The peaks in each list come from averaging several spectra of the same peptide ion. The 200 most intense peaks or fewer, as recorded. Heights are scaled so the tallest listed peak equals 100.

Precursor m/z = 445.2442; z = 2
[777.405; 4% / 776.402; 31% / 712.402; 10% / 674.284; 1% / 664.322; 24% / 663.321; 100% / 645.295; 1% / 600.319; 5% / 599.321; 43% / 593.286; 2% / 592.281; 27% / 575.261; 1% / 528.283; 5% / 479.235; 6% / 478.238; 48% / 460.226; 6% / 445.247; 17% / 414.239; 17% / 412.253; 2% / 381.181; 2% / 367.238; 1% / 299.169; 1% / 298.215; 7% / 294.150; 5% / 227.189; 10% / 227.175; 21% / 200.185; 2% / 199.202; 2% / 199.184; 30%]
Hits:
1. LLANPSM(ox)K: firm
Modified residues: oxidation on M7
Explained intensity: 97%
Bonds covered: 6 of 7
Residues whose order the peaks leave open: M7-K8
Annotation: 199.184 is a2, 200.185 is a2 isotope, 227.175 is b2, 294.150 is y2, 298.215 is b3, 299.169 is internal-LAN, 381.181 is y3, 412.253 is b4, 414.239 is y4-CH4SO, 445.247 is precursor 2+, 460.226 is y4-H2O, 478.238 is y4, 479.235 is y4 isotope, 528.283 is y5-CH4SO, 575.261 is y5-NH3, 592.281 is y5, 593.286 is y5 isotope, 599.321 is y6-CH4SO, 600.319 is y6-CH4SO isotope, 645.295 is y6-H2O, 663.321 is y6, 664.322 is y6 isotope, 712.402 is y7-CH4SO, 776.402 is y7, 777.405 is y7 isotope

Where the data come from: The specimen is from Zea mays. Ion dissociation was performed by CID.